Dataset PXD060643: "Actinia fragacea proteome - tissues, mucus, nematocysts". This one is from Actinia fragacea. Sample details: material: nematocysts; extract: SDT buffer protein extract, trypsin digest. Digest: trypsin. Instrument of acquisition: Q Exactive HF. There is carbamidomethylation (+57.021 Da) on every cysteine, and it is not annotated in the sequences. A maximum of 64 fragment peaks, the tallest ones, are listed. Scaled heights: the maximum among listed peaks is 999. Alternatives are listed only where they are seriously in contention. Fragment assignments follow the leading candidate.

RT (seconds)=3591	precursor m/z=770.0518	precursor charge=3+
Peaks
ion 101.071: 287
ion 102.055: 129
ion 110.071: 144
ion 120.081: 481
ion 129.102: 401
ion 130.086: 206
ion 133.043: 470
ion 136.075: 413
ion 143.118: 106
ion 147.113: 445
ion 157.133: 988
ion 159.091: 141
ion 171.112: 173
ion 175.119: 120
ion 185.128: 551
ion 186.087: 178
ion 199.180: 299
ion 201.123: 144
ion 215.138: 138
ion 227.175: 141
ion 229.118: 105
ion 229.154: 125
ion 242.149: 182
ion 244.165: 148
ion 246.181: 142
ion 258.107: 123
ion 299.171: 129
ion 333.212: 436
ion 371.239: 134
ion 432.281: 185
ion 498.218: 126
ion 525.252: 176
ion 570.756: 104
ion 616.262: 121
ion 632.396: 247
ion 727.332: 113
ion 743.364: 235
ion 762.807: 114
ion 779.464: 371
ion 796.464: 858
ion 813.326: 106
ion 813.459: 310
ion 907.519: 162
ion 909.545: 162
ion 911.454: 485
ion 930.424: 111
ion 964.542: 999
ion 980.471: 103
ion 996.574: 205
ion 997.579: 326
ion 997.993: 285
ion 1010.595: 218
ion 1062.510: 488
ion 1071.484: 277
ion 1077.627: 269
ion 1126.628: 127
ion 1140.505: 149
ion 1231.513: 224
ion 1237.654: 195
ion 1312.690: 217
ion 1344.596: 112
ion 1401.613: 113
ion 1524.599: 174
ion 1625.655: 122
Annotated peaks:
mz,ion
147.113,y1+ +K
246.181,y2+ +V
333.212,y3+ +S
432.281,y4+ +V
632.396,y6+ +SL
779.464,y7+ +F
907.519,y8+ +Q
964.542,y9+ +G
1077.627,y10+ +L
1237.654,y11+ +C
997.993,y18++
1062.510,y19++ +E
185.128,b2+ +AL
743.364,b7+
911.454,b9+ +PA
1071.484,b10+ +C
1231.513,b11+ +C
616.262,b11++
1344.596,b12+ +L
1401.613,b13+ +G
129.102,y1-H2O+
130.086,y1-NH3+
229.154,y2-NH3+
930.424,b17-NH3++
157.133,a2+
143.118,int LG-CO
171.112,int LG
186.087,int GQ
201.123,int SL
299.171,int LGQ
101.071,immonium Q
102.055,immonium E
120.081,immonium F
133.043,immonium C(cam)
Peptide matches:
1. ALEGTRDPACCLGQFSLVSVK, very high, 99%
PTMs: only the fixed ones
Elemental formula: C98H162N28O32S2
Precursor error: -0.7 ppm
Share of listed intensity explained: 64%
From protein: Vacuolar protein sorting-associated protein 13A-like (LOC116294988, A0A6P8HSY8)
Position in protein: 1448-1468
Neutral mass: 2307.134 Da